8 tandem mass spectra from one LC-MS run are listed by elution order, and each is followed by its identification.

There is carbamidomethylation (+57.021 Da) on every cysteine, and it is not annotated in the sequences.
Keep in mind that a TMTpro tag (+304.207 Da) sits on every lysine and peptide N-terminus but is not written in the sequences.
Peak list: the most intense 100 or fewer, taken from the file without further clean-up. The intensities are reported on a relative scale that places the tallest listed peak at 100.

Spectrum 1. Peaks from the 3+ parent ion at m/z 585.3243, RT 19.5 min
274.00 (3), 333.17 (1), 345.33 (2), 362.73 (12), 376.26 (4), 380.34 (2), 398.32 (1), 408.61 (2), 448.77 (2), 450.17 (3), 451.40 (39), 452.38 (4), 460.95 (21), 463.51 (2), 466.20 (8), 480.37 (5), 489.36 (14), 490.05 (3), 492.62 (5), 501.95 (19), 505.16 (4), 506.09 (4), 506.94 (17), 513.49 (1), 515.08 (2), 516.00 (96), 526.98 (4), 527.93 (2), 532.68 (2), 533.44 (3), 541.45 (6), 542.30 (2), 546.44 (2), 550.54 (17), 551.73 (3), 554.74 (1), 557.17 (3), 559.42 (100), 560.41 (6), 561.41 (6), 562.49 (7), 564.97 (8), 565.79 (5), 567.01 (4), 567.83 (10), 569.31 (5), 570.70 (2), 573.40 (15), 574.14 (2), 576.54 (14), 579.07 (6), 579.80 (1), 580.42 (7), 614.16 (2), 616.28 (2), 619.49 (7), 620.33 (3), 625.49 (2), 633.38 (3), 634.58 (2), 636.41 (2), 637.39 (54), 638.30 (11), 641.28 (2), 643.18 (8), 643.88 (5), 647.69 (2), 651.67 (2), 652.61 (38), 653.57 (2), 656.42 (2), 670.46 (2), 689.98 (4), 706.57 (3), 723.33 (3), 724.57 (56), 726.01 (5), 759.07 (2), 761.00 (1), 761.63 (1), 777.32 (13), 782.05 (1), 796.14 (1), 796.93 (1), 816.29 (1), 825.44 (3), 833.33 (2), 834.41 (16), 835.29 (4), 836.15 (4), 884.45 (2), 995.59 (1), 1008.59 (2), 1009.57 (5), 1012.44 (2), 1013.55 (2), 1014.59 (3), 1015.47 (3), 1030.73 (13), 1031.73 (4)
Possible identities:
* AEQGSGPVSGEK (99%)
Monoisotopic mass: 1752.9503 Da; Bonds covered: 9 of 11
Peaks accounted for:
* 559.42 = b9++
* 516.00 = b8++
* 724.57 = y4
* 637.39 = y3
* 451.40 = y1
* 652.61 = b11++
* 460.95 = y6++
* 550.54 = b9-H2O++
* 506.94 = b8-H2O++
* 834.41 = b6
* 489.36 = y7++
* 1030.73 = b8
* 777.32 = b5
* 362.73 = y4++
* 638.30 = y3 isotope
* 466.20 = b7++
* 580.42 = y2
* 561.41 = y9++
* 452.38 = y1 isotope
* 376.26 = b1
* 1031.73 = b8 isotope
* 835.29 = b6 isotope
* 689.98 = y11++
* 633.38 = b3

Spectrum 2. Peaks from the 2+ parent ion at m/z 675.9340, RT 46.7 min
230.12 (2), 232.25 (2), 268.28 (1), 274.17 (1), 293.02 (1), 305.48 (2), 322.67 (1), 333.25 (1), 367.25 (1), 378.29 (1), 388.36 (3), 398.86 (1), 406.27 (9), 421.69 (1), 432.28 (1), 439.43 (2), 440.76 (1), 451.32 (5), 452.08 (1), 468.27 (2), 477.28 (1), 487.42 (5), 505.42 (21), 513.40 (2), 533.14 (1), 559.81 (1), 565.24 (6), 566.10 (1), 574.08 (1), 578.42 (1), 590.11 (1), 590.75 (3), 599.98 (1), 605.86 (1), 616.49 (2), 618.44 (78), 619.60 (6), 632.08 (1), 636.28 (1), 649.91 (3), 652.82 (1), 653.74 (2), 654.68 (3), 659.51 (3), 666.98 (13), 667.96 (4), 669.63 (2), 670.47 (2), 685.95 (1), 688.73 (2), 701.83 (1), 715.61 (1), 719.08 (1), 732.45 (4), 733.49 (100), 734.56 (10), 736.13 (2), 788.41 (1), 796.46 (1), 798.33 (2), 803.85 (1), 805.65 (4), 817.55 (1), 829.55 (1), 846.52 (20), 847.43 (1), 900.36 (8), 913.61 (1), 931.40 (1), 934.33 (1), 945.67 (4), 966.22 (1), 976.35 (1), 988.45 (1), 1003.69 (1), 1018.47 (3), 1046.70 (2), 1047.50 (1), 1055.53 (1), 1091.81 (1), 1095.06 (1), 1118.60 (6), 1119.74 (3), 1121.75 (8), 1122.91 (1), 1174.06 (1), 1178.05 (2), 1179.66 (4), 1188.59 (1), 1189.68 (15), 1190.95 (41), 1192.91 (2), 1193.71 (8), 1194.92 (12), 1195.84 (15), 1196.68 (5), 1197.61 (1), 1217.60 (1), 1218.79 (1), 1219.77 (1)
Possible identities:
* TVIPANK (99%)
Monoisotopic mass: 1349.8528 Da; Bonds covered: 5 of 6
Peaks accounted for:
* 733.49 = y4
* 618.44 = b3
* 505.42 = b2
* 846.52 = y5
* 666.98 = p-H2O++
* 734.56 = y4 isotope
* 406.27 = b1
* 900.36 = b6
* 619.60 = b3 isotope
* 565.24 = y2
* 487.42 = b2-H2O
* 451.32 = y1
* 945.67 = y6
* 847.43 = y5 isotope
* 566.10 = y2 isotope

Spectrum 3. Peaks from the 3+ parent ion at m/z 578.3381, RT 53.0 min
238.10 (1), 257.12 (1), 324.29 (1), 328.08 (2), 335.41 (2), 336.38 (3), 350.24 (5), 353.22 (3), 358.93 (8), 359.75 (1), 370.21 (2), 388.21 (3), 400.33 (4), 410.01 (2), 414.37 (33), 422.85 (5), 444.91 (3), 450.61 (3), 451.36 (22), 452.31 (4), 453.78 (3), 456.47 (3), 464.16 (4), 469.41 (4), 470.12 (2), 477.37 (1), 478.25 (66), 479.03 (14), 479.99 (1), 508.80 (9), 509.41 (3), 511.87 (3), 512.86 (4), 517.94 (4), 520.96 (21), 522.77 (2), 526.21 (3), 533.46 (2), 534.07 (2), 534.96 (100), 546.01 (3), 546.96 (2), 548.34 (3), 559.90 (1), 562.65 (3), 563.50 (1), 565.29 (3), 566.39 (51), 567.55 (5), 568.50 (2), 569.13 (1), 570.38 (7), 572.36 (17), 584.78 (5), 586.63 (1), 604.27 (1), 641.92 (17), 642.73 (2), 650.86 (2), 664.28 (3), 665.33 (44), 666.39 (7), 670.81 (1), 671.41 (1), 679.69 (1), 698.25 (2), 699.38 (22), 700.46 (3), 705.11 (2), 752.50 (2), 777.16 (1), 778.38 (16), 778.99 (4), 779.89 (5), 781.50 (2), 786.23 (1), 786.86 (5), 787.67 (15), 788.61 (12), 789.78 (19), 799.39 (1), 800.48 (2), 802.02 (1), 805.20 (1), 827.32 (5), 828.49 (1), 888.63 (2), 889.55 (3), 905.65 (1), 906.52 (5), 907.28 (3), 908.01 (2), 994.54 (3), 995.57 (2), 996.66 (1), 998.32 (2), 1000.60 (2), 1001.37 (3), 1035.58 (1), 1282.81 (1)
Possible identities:
* AWHQQLVDK (99%)
Monoisotopic mass: 1731.9917 Da; Bonds covered: 6 of 8
Peaks accounted for:
* 534.96 = b6++
* 478.25 = b5++
* 566.39 = y2
* 665.33 = y3
* 414.37 = b4++
* 451.36 = y1
* 699.38 = b3
* 641.92 = b8++
* 572.36 = p-H2O+++
* 778.38 = y4
* 508.80 = y6-H2O++
* 666.39 = y3 isotope
* 906.52 = y5
* 350.24 = b3++
* 827.32 = b4
* 567.55 = y2 isotope
* 517.94 = y6++
* 452.31 = y1 isotope
* 453.78 = y5++
* 700.46 = b3 isotope
* 548.34 = y2-H2O
* 828.49 = b4 isotope

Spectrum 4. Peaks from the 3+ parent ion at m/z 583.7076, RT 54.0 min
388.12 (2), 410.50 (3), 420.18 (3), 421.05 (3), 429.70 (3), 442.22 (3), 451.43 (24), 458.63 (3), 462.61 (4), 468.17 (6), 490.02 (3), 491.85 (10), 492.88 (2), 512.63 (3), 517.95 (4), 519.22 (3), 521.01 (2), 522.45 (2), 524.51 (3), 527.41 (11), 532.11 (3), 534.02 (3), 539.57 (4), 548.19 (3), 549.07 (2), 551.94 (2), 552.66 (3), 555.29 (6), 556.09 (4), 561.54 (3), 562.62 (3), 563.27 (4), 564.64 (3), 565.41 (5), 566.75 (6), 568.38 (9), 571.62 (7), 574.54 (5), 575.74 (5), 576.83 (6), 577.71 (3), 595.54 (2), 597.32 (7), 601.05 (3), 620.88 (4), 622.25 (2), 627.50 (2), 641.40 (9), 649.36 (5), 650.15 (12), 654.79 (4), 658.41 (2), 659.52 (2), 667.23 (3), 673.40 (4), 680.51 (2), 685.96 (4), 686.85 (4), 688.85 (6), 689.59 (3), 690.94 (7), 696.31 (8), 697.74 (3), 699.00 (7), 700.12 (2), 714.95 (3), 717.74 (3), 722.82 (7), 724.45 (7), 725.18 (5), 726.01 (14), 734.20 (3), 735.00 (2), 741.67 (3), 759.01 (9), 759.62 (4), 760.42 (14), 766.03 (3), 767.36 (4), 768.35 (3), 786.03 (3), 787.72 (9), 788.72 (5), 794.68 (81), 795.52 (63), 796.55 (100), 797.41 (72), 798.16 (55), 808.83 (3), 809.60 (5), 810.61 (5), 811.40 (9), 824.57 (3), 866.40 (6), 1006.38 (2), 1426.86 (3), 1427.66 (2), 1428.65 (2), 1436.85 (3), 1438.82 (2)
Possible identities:
* YEVAVKK (90%)
Monoisotopic mass: 1748.1018 Da; Bonds covered: 6 of 6
Peaks accounted for:
* 451.43 = y1
* 650.15 = b6++
* 527.41 = y4++
* 491.85 = y3++
* 641.40 = y6++
* 696.31 = b3
* 597.32 = b2
* 866.40 = b5
* 468.17 = b1
* 576.83 = y5++
* 767.36 = b4

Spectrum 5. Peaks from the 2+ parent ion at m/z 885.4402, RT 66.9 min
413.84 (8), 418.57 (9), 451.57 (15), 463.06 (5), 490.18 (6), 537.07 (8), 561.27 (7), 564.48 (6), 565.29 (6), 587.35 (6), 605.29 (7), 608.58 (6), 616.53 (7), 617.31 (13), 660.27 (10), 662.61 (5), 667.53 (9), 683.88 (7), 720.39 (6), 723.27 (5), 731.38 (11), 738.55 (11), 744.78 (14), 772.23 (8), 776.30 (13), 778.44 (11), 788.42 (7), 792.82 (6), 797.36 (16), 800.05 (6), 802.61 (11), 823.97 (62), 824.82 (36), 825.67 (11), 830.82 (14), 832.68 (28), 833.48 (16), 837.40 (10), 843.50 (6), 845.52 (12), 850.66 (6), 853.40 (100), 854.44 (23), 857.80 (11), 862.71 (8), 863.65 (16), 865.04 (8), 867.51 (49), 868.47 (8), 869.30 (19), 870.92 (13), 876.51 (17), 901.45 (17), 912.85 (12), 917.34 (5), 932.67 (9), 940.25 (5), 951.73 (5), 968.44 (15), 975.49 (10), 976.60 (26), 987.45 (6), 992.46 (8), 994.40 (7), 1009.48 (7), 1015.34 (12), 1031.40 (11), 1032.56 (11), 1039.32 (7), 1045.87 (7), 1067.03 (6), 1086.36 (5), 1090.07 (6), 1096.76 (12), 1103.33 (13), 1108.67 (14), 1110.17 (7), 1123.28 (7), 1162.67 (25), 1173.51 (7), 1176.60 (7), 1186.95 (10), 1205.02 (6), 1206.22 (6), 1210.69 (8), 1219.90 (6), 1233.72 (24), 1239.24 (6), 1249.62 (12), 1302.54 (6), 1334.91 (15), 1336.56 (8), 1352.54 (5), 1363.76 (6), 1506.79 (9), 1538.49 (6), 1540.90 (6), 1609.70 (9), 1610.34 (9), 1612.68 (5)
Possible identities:
* LLEAASSGEATGDSAS (99%)
Monoisotopic mass: 1768.8651 Da; Bonds covered: 7 of 15
Peaks accounted for:
* 976.60 = b7
* 1162.67 = b9
* 1233.72 = b10
* 876.51 = p-H2O++
* 968.44 = y11
* 731.38 = b4
* 802.61 = b5
* 1506.79 = b13
* 1363.76 = a12
* 1352.54 = y15

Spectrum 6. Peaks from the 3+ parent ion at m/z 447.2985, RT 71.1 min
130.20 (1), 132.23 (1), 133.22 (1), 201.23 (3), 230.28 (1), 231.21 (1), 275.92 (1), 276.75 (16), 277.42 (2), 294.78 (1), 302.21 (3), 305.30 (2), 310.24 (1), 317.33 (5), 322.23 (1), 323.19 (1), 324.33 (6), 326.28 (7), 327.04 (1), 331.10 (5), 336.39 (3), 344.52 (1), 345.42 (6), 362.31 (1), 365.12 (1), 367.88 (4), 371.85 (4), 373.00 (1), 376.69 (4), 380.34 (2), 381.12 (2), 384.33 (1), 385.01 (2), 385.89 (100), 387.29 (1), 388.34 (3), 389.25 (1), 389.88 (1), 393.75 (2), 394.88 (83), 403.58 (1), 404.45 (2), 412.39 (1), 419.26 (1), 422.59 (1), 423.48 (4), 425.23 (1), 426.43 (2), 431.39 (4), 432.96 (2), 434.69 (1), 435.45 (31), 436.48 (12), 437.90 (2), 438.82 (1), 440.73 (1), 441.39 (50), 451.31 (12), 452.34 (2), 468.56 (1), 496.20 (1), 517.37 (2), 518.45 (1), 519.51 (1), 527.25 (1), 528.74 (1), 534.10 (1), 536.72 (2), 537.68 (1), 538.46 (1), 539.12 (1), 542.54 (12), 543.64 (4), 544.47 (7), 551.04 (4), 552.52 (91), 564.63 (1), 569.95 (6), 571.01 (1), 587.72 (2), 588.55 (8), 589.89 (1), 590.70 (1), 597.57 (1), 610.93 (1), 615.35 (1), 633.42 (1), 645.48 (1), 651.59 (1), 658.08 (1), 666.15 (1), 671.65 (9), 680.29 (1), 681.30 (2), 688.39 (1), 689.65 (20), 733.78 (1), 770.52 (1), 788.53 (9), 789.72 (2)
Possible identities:
* VLATVTK (99%)
Monoisotopic mass: 1338.8732 Da; Bonds covered: 5 of 6
Peaks accounted for:
* 385.89 = b5-H2O++
* 552.52 = y2
* 394.88 = b5++
* 441.39 = p-H2O+++
* 689.65 = b4
* 276.75 = y2++
* 451.31 = y1
* 788.53 = b5
* 671.65 = b4-H2O
* 588.55 = b3
* 345.42 = b4++
* 336.39 = b4-H2O++
* 452.34 = y1 isotope
* 789.72 = b5 isotope
* 517.37 = b2
* 518.45 = b2 isotope

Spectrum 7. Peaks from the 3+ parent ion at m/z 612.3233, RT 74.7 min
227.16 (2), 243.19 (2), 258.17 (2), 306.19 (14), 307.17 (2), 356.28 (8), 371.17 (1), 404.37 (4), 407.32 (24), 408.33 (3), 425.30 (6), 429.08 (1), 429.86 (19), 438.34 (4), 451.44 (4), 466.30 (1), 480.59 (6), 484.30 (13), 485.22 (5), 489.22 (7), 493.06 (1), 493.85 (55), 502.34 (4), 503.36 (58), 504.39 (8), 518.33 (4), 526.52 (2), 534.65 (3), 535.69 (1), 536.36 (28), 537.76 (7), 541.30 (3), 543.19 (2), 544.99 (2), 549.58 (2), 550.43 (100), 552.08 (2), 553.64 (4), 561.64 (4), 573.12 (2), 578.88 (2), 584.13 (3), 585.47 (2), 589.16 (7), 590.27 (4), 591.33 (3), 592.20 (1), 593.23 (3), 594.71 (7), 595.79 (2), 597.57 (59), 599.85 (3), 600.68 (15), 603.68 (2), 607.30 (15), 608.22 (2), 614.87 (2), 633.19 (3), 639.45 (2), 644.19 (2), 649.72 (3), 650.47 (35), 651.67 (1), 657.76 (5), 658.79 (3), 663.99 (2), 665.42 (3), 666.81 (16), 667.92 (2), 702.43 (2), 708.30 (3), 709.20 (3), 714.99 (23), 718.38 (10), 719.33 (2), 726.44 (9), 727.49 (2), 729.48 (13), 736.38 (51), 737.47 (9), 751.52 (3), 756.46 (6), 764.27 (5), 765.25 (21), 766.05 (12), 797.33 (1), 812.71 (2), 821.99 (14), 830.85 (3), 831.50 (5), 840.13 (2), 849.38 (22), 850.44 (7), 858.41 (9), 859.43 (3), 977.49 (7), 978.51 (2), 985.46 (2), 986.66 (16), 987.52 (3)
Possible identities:
* VVPEEQLEAETMR (99%)
Monoisotopic mass: 1833.9467 Da; Bonds covered: 10 of 12
Peaks accounted for:
* 550.43 = b7++
* 503.36 = b2
* 493.85 = b6++
* 736.38 = y6
* 650.47 = b9++
* 536.36 = y4
* 407.32 = y3
* 714.99 = b10++
* 849.38 = y7
* 765.25 = b11++
* 429.86 = b5++
* 666.81 = y11++
* 986.66 = b6
* 607.30 = y5
* 821.99 = b12-H2O++
* 306.19 = y2
* 729.48 = b4
* 718.38 = y6-H2O
* 858.41 = b5
* 737.47 = y6 isotope
* 504.39 = b2 isotope
* 489.22 = y8++
* 850.44 = y7 isotope
* 977.49 = y8
* 425.30 = y7++
* 404.37 = b1
* 987.52 = b6 isotope
* 408.33 = y3 isotope
* 859.43 = b5 isotope
* 608.22 = y5 isotope
* 978.51 = y8 isotope
* 719.33 = y6-H2O isotope

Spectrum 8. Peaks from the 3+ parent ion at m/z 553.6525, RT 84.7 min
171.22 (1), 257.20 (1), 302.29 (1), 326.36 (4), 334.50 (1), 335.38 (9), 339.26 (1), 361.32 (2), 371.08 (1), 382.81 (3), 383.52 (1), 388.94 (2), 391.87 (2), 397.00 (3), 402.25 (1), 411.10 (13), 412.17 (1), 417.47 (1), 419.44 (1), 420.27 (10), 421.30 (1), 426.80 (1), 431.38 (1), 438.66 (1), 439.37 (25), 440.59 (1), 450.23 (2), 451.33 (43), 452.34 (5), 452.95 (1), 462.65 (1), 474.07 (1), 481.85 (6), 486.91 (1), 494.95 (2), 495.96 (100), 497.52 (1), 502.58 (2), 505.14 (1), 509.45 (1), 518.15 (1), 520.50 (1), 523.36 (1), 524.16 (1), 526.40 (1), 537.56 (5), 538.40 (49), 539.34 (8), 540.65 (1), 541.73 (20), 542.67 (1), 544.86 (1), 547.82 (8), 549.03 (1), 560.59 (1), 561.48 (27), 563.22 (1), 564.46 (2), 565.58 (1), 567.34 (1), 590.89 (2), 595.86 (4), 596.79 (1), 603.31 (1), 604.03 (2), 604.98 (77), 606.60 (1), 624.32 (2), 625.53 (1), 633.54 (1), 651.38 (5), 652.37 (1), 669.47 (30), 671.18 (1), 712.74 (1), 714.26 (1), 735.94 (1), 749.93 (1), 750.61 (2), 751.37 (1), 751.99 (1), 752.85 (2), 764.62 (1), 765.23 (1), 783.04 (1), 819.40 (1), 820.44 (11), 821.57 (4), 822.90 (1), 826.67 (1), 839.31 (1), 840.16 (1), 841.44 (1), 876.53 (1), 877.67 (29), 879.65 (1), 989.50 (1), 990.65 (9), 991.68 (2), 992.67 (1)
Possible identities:
* DFGPVGIMSK (99%)
Monoisotopic mass: 1657.9359 Da; Bonds covered: 6 of 9
Peaks accounted for:
* 495.96 = b7++
* 604.98 = b9++
* 538.40 = y2
* 451.33 = y1
* 669.47 = y3
* 877.67 = b6
* 561.48 = b8++
* 439.37 = b6++
* 411.10 = b5++
* 820.44 = b5
* 420.27 = b1 or y5++
* 990.65 = b7
* 335.38 = y3++
* 547.82 = p-H2O+++
* 651.38 = y3-H2O
* 452.34 = y1 isotope
* 595.86 = b9-H2O++
* 624.32 = b3
* 991.68 = b7 isotope
* 391.87 = y4++
* 652.37 = y3-H2O isotope

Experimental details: Source species: Mus musculus. A TMTpro 16-plex reference sample built from liver proteomes of eight genetically divergent mouse strains serves as a standard to measure reporter-ion interference, using peptides carrying strain-specific missense variants. The same mixed standard was injected in triplicate with three acquisition methods (high-resolution MS2, SPS-MS3, real-time-search MS3), each with and without FAIMS ion mobility. Experimental condition: material: liver; mixed channels: liver from 8 mouse strains (129S1/SvImJ, A/J, C57BL/6J, CAST/EiJ, NOD/ShiLtJ, NZO/HlLtJ, PWK/PhJ, WSB/EiJ). Proteins were digested with trypsin. The fragmentation method was CID, and the measurements were made on Orbitrap Eclipse. Fragments were measured at unit resolution, so match them within 0.5 m/z.